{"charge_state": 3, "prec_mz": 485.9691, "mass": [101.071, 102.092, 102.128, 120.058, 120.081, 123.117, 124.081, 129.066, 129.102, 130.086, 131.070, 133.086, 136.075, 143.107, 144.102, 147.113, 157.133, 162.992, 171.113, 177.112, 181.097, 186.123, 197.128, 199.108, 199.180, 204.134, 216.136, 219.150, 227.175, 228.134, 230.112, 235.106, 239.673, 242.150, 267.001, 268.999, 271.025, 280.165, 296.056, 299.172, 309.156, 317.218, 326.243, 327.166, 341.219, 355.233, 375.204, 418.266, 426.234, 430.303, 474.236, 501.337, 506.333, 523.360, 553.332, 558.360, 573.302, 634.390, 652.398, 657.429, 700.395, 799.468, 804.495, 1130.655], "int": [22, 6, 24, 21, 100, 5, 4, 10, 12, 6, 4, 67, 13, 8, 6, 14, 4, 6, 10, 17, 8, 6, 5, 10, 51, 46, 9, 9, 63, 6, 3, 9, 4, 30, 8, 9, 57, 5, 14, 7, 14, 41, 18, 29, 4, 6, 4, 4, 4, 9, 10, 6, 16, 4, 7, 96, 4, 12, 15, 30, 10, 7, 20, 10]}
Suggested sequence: LLVPTQFVGAIIGK (moderate); alternatively ILVPTQFVGAIIGK (very low)
The I/L forms fit the peaks equally well.
Precursor neutral mass: 1454.885 Da
What each peak is (top candidate):
101.071: imm Q
120.081: imm F
129.066: internal GA
129.102: y1-H2O
130.086: y1-NH3
147.113: y1
171.113: internal IG
181.097: internal PT-H2O
186.123: y2-H2O
197.128: internal VP
199.108: internal PT
199.180: a2
204.134: y2
227.175: b2
228.134: internal VGA
230.112: internal TQ
242.150: internal GAI
309.156: internal PTQ-H2O
317.218: y3
326.243: b3
327.166: internal PTQ
341.219: internal VGAI
355.233: internal GAII
375.204: internal QFV
426.234: internal VPTQ
430.303: y4
474.236: internal PTQF
501.337: y5
506.333: b5-H2O
558.360: y6
573.302: internal PTQFV
634.390: b6-H2O
652.398: b6
657.429: y7
799.468: b7
804.495: y8
1130.655: y11

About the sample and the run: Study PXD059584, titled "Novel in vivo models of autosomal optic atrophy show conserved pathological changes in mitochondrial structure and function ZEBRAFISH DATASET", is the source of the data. Sampled organism(s): Danio rerio. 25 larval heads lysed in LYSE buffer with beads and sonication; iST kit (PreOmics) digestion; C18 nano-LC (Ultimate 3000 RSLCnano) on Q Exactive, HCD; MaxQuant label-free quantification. Conditions of this sample: material: larval heads. The protein sample was treated with trypsin for digestion. The measurements were made on Q Exactive. Processing: isotope clusters collapsed and converted to charge 1; other peaks left as measured.